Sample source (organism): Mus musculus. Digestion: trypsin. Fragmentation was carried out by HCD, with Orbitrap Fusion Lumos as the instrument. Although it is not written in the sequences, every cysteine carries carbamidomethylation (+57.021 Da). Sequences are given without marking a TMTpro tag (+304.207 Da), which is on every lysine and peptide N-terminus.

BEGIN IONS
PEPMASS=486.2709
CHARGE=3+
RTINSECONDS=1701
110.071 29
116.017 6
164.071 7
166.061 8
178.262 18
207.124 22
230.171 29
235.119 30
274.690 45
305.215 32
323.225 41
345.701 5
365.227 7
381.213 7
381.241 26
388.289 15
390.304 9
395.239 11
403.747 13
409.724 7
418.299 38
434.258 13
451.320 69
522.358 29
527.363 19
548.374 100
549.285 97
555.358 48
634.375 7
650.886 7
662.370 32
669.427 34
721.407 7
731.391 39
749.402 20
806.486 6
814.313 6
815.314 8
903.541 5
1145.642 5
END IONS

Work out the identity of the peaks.
y1	451.320
y2	548.374
y2(2+)	274.690
b1	434.258
b2	549.285
b3	662.370
b4	749.402
b4-18	731.391
a3	634.375
a4	721.407
cleaved tag	305.215

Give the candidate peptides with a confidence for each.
{"EDLSCPK": "high, 99%"}